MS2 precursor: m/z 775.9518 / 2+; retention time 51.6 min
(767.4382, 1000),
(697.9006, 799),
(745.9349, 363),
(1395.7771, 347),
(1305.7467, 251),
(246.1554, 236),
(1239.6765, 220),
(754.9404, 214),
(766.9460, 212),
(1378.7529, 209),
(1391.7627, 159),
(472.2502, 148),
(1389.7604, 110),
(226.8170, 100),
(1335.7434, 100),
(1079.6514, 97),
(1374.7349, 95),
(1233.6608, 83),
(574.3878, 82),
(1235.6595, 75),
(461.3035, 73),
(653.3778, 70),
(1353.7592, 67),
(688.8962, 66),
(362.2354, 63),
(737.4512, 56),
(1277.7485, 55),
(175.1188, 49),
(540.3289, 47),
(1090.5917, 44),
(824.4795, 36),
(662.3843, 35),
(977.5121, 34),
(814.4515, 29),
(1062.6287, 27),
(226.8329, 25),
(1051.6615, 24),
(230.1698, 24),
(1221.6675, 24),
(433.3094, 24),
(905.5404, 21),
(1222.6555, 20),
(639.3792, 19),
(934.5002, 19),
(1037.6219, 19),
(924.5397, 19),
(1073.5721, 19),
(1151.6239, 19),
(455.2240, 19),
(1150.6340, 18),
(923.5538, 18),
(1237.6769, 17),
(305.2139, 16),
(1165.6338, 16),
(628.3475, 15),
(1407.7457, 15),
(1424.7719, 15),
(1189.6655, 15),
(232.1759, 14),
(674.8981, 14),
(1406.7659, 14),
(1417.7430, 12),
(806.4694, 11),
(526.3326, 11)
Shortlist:
* [TMTpro]-GVLYSVRPEAR - 0.99
Formula: C63[13C]7H116N18[15N]2O19; Calculated monoisotopic mass: 1549.8901 Da; Bonds covered: 9 of 10; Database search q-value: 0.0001; Precursor neutral mass: 1549.889 Da; Residues whose order the peaks leave open: P8-E9
Ion assignments:
(767.4382, 1000) precursor-NH3++,
(697.9006, 799) ?,
(745.9349, 363) ?,
(1395.7771, 347) ?,
(1305.7467, 251) b9,
(246.1554, 236) y2,
(1239.6765, 220) ?,
(754.9404, 214) ?,
(766.9460, 212) precursor-H2O++,
(1378.7529, 209) ?,
(1391.7627, 159) ?,
(472.2502, 148) y4,
(1389.7604, 110) ?,
(226.8170, 100) ?,
(1335.7434, 100) ?,
(1079.6514, 97) b7,
(1374.7349, 95) ?,
(1233.6608, 83) ?,
(574.3878, 82) b3,
(1235.6595, 75) ?,
(461.3035, 73) b2,
(653.3778, 70) b9++,
(1353.7592, 67) ?,
(688.8962, 66) b10++,
(362.2354, 63) b1,
(737.4512, 56) b4,
(1277.7485, 55) a9,
(175.1188, 49) y1,
(540.3289, 47) b7++,
(1090.5917, 44) y9,
(824.4795, 36) b5,
(662.3843, 35) ?,
(977.5121, 34) y8,
(814.4515, 29) y7,
(1062.6287, 27) b7-NH3,
(226.8329, 25) ?,
(1051.6615, 24) a7,
(230.1698, 24) ?,
(1221.6675, 24) ?,
(433.3094, 24) a2,
(905.5404, 21) b6-H2O,
(1222.6555, 20) ?,
(639.3792, 19) ?,
(934.5002, 19) ?,
(1037.6219, 19) ?,
(924.5397, 19) ?,
(1073.5721, 19) y9-NH3,
(1151.6239, 19) ?,
(455.2240, 19) y4-NH3,
(1150.6340, 18) ?,
(923.5538, 18) b6,
(1237.6769, 17) ?,
(305.2139, 16) intact tag,
(1165.6338, 16) ?,
(628.3475, 15) y5,
(1407.7457, 15) ?,
(1424.7719, 15) ?,
(1189.6655, 15) y10,
(232.1759, 14) ?,
(674.8981, 14) ?,
(1406.7659, 14) ?,
(1417.7430, 12) ?,
(806.4694, 11) b5-H2O,
(526.3326, 11) ?

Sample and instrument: Proteolysis was carried out with trypsin. The mass spectrometer was Orbitrap Fusion Lumos.